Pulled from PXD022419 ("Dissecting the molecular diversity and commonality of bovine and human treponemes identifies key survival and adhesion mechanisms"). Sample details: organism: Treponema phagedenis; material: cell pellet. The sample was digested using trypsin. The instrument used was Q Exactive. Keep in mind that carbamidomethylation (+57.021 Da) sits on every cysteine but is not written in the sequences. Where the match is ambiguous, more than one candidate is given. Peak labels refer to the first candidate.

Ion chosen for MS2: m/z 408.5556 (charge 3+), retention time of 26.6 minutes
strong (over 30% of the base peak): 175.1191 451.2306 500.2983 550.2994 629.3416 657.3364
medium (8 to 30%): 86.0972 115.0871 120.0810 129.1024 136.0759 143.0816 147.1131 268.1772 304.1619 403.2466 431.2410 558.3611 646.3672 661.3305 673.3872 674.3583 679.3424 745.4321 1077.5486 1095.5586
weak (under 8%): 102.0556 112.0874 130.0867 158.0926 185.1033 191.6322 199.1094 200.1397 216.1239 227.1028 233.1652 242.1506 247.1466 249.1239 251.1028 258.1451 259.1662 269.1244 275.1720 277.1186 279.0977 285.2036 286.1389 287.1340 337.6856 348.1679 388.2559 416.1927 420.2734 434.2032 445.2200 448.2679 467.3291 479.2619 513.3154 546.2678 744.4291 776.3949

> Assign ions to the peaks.
y(1) +R (175.12); y(2) +E (304.16); y(3) +F (451.23); y(4) +V (550.30); y(5) +E (679.34); y(6) +P (776.39); y(8) +RY (1095.56); b(2) +KR (285.20); b(3) +Y (448.27); b(5) +PE (674.36); b(5)²⁺ (337.69); y(1)-NH3 (158.09); y(2)-NH3 (287.13); y(3)-NH3 (434.20); y(5)-H2O (661.33); y(8)-H2O (1077.55); b(2)-NH3 (268.18); b(3)-NH3 (431.24); b(3)-NH3²⁺ (216.12); b(5)-NH3 (657.34); a(3) (420.27); a(5) (646.37); int(PE-CO) (199.11); int(PE) (227.10); int(VF) (247.15); int(FE-CO) (249.12); int(FE) (277.12); int(RYPE) (546.27); imm. E (102.06); imm. R-NH3 (112.09); imm. F (120.08); imm. Y (136.08)

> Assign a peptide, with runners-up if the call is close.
{"KRYPEVFER": 0.99}
Looks chimeric with: AADGILQK, 2+, precursor 408.23. Ions: b(2) (143.08); y(1) (147.11); y(2) (275.17); y(3) (388.26); y(5) (558.36); y(6) (673.39); y(7) (744.43)